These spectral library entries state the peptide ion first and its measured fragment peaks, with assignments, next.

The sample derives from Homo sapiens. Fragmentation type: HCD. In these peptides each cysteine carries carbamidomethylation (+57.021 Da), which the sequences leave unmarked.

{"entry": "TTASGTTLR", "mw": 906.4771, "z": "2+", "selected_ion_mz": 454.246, "ions": [[110.072, 5], [112.076, 4], [129.102, 2], [130.086, 26], [131.081, 2, "internal-AS-CO"], [141.066, 2, "internal-AS-H2O"], [145.097, 4, "internal-TA-CO"], [147.113, 1], [157.097, 13], [159.076, 6, "internal-AS"], [173.092, 4, "internal-TA"], [175.108, 36, "a2"], [175.119, 5, "y1"], [184.108, 3], [185.092, 25, "b2-H2O"], [203.103, 30, "b2"], [211.108, 1], [212.103, 3], [212.275, 1], [212.280, 5], [256.129, 11, "b3-H2O"], [274.139, 1, "b3"], [288.202, 1, "y2"], [308.674, 2, "y6-H2O++"], [344.193, 2, "y7-H2O++"], [361.171, 1, "b4"], [389.250, 3, "y3"], [394.716, 3, "y8-H2O++"], [414.221, 3], [414.270, 1], [423.226, 16], [436.234, 1], [445.239, 2, "precursor-H2O++"], [490.297, 3, "y4"], [547.319, 20, "y5"], [616.340, 3, "y6-H2O"], [634.351, 56, "y6"], [661.362, 1], [687.378, 6, "y7-H2O"], [705.388, 100, "y7"], [788.425, 1, "y8-H2O"], [806.436, 8, "y8"], [816.419, 1]]}
ID confidence: confident